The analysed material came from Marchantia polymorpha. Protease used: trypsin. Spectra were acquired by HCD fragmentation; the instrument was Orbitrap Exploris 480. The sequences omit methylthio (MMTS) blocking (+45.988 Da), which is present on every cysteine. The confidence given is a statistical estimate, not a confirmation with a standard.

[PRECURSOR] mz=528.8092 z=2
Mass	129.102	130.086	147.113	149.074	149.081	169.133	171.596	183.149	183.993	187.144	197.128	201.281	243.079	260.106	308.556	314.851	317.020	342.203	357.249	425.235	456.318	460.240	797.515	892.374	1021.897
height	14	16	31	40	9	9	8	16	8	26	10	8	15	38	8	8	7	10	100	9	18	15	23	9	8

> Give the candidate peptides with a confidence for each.
MQLDIVPIK
Confidence: 99%

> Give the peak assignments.
- y3, 357.249
- b2, 260.106
- y1, 147.113
- y7, 797.515
- y4, 456.318
- y1-NH3, 130.086
- b2-NH3, 243.079
- y1-H2O, 129.102
- internal LDI, 342.203
- internal VP, 197.128
- internal VP-CO, 169.133

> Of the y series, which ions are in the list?
y1, y3, y4 and y7.

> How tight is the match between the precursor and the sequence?
The m/z should be 528.8097 in theory, so the error is -1.0 ppm.

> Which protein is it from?
Kinesin motor domain-containing protein (AXG93_3789s1140, A0A176WFF7), residues 1256 to 1264 (not unique: other genes encoding it, 1).